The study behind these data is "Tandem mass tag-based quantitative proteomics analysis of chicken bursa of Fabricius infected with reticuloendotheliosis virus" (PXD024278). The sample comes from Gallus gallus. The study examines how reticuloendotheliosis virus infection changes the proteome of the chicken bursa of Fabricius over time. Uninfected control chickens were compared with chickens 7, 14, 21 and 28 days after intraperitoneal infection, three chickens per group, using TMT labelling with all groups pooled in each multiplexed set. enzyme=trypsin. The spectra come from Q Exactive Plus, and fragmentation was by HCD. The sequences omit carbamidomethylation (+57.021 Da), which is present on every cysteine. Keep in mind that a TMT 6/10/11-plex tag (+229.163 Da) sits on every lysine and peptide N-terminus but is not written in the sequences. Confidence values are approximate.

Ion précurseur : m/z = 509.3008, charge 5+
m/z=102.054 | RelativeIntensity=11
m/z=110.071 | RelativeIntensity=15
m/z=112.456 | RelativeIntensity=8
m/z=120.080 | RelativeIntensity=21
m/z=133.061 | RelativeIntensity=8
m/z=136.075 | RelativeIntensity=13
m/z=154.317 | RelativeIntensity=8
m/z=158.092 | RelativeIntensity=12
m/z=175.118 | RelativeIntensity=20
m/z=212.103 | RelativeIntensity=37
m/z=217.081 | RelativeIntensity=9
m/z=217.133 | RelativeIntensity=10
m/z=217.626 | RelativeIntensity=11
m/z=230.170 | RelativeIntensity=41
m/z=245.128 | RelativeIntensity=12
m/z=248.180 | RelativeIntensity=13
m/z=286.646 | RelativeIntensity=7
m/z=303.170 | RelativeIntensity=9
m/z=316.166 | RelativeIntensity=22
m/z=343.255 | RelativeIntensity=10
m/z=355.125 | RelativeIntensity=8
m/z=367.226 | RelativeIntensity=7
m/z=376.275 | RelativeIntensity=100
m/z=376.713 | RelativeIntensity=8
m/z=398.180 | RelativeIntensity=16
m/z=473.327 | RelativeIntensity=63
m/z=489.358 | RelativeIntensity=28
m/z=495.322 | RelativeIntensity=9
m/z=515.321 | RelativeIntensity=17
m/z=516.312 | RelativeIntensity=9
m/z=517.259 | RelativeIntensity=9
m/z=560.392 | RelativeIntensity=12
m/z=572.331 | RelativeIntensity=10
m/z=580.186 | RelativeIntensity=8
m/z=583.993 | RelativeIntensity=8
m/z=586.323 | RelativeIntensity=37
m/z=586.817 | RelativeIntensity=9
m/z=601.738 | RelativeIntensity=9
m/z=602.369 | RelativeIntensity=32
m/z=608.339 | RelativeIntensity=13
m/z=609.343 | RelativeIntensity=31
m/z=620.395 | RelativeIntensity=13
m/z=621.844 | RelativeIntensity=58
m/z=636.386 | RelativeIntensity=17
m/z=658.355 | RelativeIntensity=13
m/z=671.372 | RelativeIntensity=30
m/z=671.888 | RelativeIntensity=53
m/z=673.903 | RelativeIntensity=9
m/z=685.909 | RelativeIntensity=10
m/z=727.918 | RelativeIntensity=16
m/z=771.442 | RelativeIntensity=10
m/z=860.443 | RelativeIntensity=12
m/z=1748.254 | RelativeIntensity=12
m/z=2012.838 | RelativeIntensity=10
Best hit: YKEEYAVLISEAQAIK - fairly high, 90%
Modifications: only the fixed ones
Monoisotopic mass: 2541.4663 Da
Cleavages seen: 7 of 15
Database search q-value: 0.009
Taxon: Gallus gallus
Neutral mass: 2541.468 Da
Residues the ladder does not order: Y1-Y5, I9-Q13
Interpreted peaks: 102.054 E immonium, 136.075 Y immonium, 230.170 tag ion, 376.275 y1, 489.358 y2, 560.392 y3, 586.323 b5(2+), 621.844 b6(2+), 671.372 b7(2+), 727.918 b8(2+)